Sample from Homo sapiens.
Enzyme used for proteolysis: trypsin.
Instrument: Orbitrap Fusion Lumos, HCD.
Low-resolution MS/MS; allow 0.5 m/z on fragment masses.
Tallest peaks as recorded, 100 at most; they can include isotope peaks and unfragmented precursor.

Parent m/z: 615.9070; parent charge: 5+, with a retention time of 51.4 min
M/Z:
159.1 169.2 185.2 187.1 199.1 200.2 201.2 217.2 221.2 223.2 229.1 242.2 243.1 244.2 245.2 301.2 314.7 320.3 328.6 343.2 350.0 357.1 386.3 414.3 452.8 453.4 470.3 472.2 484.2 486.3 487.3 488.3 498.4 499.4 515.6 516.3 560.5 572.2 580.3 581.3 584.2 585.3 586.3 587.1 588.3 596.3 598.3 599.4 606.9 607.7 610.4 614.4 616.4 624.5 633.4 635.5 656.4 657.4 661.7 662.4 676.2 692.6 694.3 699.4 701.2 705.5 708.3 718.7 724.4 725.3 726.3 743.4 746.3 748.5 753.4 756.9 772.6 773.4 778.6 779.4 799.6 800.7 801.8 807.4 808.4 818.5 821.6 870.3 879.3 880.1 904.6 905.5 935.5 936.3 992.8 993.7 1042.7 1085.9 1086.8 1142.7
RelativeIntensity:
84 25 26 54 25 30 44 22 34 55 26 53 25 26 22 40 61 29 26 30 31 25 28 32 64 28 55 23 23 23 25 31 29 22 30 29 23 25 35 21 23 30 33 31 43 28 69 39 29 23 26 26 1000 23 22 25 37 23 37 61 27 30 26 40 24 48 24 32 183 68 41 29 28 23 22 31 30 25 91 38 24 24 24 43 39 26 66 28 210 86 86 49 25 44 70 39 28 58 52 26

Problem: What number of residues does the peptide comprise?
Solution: Length: 25 residues.

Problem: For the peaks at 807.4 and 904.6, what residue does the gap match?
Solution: They sit 97.2 apart, and that matches proline (P) (residue mass 97.1).

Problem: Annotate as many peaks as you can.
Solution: 879.3 y14²⁺, 724.4 y18³⁺, 778.6 y19³⁺, 904.6 y7, 159.1 imm W, 992.8 y16²⁺, 821.6 y13²⁺, 452.8 y7²⁺, 1085.9 y18²⁺, 470.3 b4, 242.2 b2, 905.5 y7 M+1, 807.4 y6, 656.4 b5, 743.4 b6, 1142.7 y9

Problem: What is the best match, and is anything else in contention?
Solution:
1) IQNNWSYGENIDEELKTHPMLRPYK: high, 98%

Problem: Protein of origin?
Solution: Ryanodine receptor 1 (RYR1, P21817), residues 2771 to 2795.